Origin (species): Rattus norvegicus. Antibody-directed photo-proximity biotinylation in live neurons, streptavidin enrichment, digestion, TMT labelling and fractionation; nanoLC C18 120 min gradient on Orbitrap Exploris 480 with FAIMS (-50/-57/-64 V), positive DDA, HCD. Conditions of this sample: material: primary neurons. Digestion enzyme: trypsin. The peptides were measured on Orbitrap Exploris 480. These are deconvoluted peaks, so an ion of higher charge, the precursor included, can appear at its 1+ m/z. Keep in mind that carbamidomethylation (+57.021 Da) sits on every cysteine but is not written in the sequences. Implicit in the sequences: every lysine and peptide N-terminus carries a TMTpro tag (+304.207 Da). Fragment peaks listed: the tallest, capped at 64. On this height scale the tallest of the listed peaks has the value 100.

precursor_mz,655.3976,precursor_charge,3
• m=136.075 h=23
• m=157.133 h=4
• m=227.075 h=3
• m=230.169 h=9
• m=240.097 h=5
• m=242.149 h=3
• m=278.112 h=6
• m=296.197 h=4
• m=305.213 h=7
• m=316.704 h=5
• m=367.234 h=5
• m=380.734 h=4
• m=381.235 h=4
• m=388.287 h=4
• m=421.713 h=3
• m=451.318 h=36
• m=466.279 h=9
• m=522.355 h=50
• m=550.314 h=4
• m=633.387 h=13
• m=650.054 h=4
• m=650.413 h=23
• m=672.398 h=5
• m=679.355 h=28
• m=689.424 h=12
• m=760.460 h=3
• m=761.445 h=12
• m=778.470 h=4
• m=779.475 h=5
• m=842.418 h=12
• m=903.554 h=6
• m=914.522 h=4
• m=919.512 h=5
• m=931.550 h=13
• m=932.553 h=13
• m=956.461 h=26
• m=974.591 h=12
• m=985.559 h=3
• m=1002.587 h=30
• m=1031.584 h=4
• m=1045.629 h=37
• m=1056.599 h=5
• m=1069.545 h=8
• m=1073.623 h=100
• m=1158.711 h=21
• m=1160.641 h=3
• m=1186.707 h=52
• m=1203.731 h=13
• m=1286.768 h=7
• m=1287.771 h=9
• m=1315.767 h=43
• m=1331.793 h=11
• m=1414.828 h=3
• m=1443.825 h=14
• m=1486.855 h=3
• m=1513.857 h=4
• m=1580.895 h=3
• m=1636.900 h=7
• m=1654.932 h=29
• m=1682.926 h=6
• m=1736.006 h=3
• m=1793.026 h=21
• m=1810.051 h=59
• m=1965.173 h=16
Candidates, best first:
#1 RVELEAALQQAK | 99%
PTMs: only the fixed ones | Elemental formula: C74[13C]14H152N20[15N]4O25 | Error: -0.1 ppm | Explained intensity: 53% | Bonds covered: 8 of 11 | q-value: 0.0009 | Residues whose order the peaks leave open: R1-E3, L4-E5
Labelled peaks: y1 = 451.318, y2 = 522.355, y3 = 650.413, y4 = 778.470, b3 = 689.424, b5 = 931.550, b5(2+) = 466.279, b6 = 1002.587, b7 = 1073.623, b8 = 1186.707, b11 = 1513.857, y3-17 = 633.387, y4-18 = 760.460, y4-17 = 761.445, b3-17 = 672.398, b5-17 = 914.522, b6-17 = 985.559, b7-17 = 1056.599, a5 = 903.554, a6 = 974.591, a7 = 1045.629, a8 = 1158.711, LQ internal = 242.149, cleaved tag = 305.213, b5+i = 932.553